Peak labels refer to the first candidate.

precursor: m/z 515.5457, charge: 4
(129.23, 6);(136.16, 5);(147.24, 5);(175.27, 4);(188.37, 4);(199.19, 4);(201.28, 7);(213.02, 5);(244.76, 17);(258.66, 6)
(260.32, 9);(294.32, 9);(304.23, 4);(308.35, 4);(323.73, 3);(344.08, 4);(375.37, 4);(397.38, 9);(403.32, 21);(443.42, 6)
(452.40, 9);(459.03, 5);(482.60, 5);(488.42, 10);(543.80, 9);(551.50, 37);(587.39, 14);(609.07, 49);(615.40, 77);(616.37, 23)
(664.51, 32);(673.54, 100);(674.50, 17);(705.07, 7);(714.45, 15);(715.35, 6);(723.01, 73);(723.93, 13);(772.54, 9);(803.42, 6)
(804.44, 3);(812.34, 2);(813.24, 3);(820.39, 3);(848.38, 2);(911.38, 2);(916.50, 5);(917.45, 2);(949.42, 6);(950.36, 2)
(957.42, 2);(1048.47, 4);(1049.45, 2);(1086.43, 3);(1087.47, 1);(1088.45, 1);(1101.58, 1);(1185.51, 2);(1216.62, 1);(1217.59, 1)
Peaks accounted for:
ion	m/z
y1	147.24
y2	260.32
y3	397.38
y3 2+	199.19
y6	803.42
y7	916.50
y7 2+	459.03
y9 2+	551.50
y10 2+	609.07
y11 2+	673.54
y12 2+	723.01
y12 3+	482.60
y13 2+	772.54
b2	304.23
b3	403.32
b5	615.40
b5 2+	308.35
b6	714.45
y1-H2O	129.23
y11-H2O 2+	664.51
a3	375.37
a4	488.42
a5	587.39
b5 isotope	616.37
b6 isotope	715.35
y6 isotope	804.44
y7 isotope	917.45
Possible peptides:
1. M[Oxidation]RVLVVEDNALLRHHLK, 99%
Formula: C90H155N29O24S | Intensity explained: 77% | Backbone bonds with an ion: 12 of 16 | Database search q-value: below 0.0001 | Neutral mass: 2058.154 Da | Order not shown by the fragments: M1-R2, N9-A10, L12-H14

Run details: Proteins were cut into peptides with trypsin. Fragment spectra were generated by HCD and measured on Orbitrap Fusion. The fragment scans are low resolution (about ±0.5 m/z).